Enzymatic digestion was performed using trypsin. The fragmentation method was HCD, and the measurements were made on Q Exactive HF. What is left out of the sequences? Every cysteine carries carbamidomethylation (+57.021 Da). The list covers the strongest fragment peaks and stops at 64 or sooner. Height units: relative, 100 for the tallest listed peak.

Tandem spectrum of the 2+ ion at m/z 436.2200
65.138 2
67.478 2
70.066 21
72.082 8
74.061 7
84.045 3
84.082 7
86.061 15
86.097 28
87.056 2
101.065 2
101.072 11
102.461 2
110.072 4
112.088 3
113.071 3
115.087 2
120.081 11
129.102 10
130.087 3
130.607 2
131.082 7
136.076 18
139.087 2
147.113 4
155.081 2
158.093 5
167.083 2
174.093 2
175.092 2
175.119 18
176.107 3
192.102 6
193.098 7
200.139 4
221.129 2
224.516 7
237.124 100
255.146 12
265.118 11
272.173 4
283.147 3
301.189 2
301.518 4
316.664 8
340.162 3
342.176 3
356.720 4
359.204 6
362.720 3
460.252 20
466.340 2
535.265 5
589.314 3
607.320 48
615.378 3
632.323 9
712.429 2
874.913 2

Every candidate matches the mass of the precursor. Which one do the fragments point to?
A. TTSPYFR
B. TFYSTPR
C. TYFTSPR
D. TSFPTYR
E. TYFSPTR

(C)

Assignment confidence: very strong, 99%
Peak labels: 175.119 -> y1 +R, 272.173 -> y2 +P, 359.204 -> y3 +S, 460.252 -> y4 +T, 607.320 -> y5 +F, 265.118 -> b2 +TY, 158.093 -> y1-NH3, 255.146 -> y2-NH3, 342.176 -> y3-NH3, 589.314 -> y5-H2O, 74.061 -> a1, 237.124 -> a2, 70.066 -> Imm-P, 112.088 -> Imm-R-NH3, 120.081 -> Imm-F, 136.076 -> Imm-Y